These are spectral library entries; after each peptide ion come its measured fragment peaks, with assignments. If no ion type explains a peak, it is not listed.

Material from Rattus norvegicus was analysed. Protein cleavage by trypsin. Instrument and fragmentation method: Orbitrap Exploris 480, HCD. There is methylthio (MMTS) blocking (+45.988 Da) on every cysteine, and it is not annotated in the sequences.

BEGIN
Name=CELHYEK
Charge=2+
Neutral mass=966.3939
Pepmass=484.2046
Peak m/z	Relative intensity %	assignment
110.0713	44	imm H
122.0093	54	a1
129.1022	45	y1-H2O
130.0862	35	y1-NH3
136.0758	12	imm Y
147.1128	58	y1
223.1550	5	LH-CO internal
251.0518	100	a2
251.1502	24	LH internal
258.1452	13	y2-H2O
265.1177	4	YE-CO internal
273.1344	7	HY-CO internal
276.1554	15	y2
279.0466	71	b2
288.6434	13	y4++
293.1143	5	YE internal
301.1287	26	HY internal
345.1837	33	y5++
362.1831	3	ELH-H2O internal
380.1928	8	ELH internal
392.1287	4	b3
400.7006	23	y6-H2O++
409.7051	11	y6++
412.1623	7	HYE-H2O internal
414.2136	17	LHY internal
421.2054	3	y3-H2O
430.1725	8	HYE internal
439.2184	65	y3
475.1989	4	precursor-H2O++
475.6913	26	precursor-NH3++
501.1910	11	a4
529.1862	19	b4
543.2591	15	ELHY internal
558.2698	9	y4-H2O
576.2778	66	y4
664.2606	7	a5
671.3457	5	y5-H2O
689.3611	81	y5
692.2581	11	b5
793.2958	3	a6
800.3947	8	y6-H2O
818.4011	23	y6
821.2984	15	b6
END
Est. probability: 0.99

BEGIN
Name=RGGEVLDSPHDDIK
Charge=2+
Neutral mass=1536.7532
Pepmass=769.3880
Peak m/z	Relative intensity %	assignment
110.0711	2	imm H
129.1020	4	y1-H2O
130.0867	2	y1-NH3
147.1123	7	y1
260.1968	15	y2
368.1183	1	HDD internal
375.2236	9	y3
400.1933	3	b4
465.1730	4	PHDD internal
490.2505	8	y4
499.2596	2	b5
524.7620	7	b10++
582.2720	9	b11++
612.3472	4	b6
627.3079	3	y5
630.7792	2	b12-H2O++
631.2785	3	b12-NH3++
639.7889	100	b12++
682.3338	19	y13-H2O++
687.3300	1	b13-H2O++
687.8333	2	b13-H2O++ isotope
696.3318	31	b13++
710.3409	2	b7-NH3
724.3589	7	y6
727.3730	39	b7
760.3777	18	precursor-H2O++
760.8802	21	precursor-NH3++
793.3886	2	y7-H2O
796.3940	2	b8-H2O
811.3950	19	y7
814.4009	14	b8
911.4483	2	b9
926.4189	2	y8
1020.5264	2	a10
1048.5221	6	b10
1138.5707	2	y10
1139.5828	2	y10 isotope
1163.5382	9	b11
1278.5720	13	b12
1391.6584	2	b13
END
Est. probability: 0.99

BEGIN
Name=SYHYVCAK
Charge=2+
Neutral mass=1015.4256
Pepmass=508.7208
Peak m/z	Relative intensity %	assignment
110.0712	100	imm H
129.1022	83	y1-H2O
130.0861	41	y1-NH3
136.0756	71	imm Y
147.1127	66	y1
201.1234	39	y2-NH3
218.1491	14	y2
223.1076	50	a2
367.1461	16	y3
370.1505	13	b3-H2O
383.6715	50	y6++
388.1606	23	b3
551.2292	10	b4
629.2726	36	y5
650.2928	10	b5
766.3405	29	y6
END
Est. probability: 0.99